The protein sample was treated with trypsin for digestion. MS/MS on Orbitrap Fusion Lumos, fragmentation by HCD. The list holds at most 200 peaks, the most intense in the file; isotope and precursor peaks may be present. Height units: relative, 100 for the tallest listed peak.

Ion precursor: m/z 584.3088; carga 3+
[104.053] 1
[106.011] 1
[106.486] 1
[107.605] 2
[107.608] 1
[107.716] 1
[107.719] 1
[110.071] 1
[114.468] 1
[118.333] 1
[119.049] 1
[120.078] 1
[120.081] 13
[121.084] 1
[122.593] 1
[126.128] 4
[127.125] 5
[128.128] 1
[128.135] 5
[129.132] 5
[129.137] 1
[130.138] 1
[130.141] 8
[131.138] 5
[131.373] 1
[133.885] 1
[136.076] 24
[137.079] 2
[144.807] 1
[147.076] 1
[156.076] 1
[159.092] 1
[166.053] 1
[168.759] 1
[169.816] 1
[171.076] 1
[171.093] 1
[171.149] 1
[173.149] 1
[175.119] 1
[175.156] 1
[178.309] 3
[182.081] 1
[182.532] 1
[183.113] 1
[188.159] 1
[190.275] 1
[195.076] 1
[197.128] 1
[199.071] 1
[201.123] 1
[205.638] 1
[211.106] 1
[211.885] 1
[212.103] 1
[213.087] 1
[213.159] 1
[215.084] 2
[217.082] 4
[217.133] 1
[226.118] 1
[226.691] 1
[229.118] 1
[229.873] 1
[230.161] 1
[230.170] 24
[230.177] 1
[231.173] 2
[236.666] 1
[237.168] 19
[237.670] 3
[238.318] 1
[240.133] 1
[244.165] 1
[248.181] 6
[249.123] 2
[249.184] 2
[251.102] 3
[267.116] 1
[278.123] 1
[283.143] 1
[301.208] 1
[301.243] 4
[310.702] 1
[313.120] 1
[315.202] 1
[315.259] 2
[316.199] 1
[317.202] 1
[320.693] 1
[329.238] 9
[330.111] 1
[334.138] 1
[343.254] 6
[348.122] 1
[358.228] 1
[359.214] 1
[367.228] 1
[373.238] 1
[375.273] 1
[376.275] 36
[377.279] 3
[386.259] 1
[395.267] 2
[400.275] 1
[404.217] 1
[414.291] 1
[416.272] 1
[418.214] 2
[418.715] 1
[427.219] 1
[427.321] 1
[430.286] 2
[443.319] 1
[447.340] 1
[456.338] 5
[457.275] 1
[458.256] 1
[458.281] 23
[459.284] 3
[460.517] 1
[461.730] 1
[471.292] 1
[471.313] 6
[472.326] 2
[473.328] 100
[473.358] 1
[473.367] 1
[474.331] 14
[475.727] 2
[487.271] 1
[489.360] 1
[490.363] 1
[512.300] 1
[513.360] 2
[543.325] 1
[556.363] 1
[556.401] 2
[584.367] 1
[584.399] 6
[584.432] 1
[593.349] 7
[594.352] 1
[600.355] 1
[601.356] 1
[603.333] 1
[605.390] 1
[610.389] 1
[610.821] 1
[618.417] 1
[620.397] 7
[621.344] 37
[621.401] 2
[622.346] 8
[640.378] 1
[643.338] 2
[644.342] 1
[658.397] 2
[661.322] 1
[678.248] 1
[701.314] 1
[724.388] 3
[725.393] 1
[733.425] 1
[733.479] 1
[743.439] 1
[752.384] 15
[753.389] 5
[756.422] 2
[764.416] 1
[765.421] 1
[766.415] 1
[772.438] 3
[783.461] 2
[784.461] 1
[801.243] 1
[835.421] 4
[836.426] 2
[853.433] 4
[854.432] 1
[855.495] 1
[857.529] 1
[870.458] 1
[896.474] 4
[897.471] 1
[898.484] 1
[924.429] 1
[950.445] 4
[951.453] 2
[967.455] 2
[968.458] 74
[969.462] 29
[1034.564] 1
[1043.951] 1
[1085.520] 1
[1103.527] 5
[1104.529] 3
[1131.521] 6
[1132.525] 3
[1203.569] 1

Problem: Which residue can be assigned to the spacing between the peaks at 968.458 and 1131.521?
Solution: A residue mass of 163.063, that of tyrosine (Y), matches the observed gap of 163.063.

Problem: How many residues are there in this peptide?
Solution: A total of 10 residues.

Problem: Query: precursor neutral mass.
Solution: First m/z − 1.00728, then × 3: 1749.905 Da.

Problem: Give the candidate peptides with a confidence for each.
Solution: (tmt)-VEYMTDYFPK(tmt) - 99%

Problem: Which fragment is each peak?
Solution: 104.053: immonium M | 120.081: immonium F | 121.084: immonium F+i | 126.128: reporter ion | 127.125: reporter ion | 128.128: reporter ion | 128.135: reporter ion | 129.132: reporter ion | 129.137: reporter ion | 130.138: reporter ion | 130.141: reporter ion | 131.138: reporter ion | 136.076: immonium Y | 137.079: immonium Y+i | 199.071: internal TD-H2O | 217.082: internal TD | 230.170: intact tag | 231.173: intact tag+i | 237.168: y2(2+) | 237.670: y2(2+)+i | 301.243: a1 | 310.702: y3(2+) | 329.238: b1 | 330.111: internal MTD-H2O | 348.122: internal MTD | 376.275: y1 | 377.279: y1+i | 430.286: a2 | 458.281: b2 | 459.284: b2+i | 473.328: y2 | 474.331: y2+i | 593.349: a3 | 594.352: a3+i | 603.333: b3-H2O | 620.397: y3 | 621.344: b3 | 621.401: y3+i | 622.346: b3+i | 724.388: a4 | 725.393: a4+i | 752.384: b4 | 753.389: b4+i | 783.461: y4 | 784.461: y4+i | 835.421: b5-H2O | 836.426: b5-H2O+i | 853.433: b5 | 854.432: b5+i | 898.484: y5 | 950.445: b6-H2O | 951.453: b6-H2O+i | 968.458: b6 | 969.462: b6+i | 1103.527: a7 | 1104.529: a7+i | 1131.521: b7 | 1132.525: b7+i

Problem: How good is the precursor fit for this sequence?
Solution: -0.4 ppm, based on a calculated m/z of 584.3091.

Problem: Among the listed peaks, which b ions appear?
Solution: b1, b2, b3, b4, b5, b6 and b7.

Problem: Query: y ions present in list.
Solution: y1, y2, y3, y4 and y5.

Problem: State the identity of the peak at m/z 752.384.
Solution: Peak m/z 752.384 -> b4: the first 4 residues (VEYM), charge 1+.